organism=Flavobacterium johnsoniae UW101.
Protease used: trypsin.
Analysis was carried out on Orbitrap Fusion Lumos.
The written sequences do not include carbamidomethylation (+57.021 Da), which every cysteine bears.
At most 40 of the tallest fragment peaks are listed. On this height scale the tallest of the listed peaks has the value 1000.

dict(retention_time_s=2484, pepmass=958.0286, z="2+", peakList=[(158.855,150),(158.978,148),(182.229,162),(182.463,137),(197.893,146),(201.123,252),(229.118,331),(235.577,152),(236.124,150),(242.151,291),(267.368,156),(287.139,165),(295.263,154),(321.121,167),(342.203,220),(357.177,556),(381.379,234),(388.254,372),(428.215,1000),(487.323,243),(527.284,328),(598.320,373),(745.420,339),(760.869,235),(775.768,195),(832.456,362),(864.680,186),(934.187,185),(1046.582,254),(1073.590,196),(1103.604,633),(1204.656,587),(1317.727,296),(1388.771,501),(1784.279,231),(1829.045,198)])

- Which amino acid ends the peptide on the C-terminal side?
  Lysine, written K.

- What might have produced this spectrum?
  DIQAVALTGTLSGSNVGALK, 99%

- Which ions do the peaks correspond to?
  428.215 is b4, 1103.604 is y12, 1204.656 is y13, 357.177 is b3, 1388.771 is y15, 598.320 is b6, 388.254 is y4, 832.456 is y9, 745.420 is y8, 229.118 is b2, 527.284 is b5, 1317.727 is y14, 242.151 is internal IQ, 1046.582 is y11, 201.123 is a2, 487.323 is y5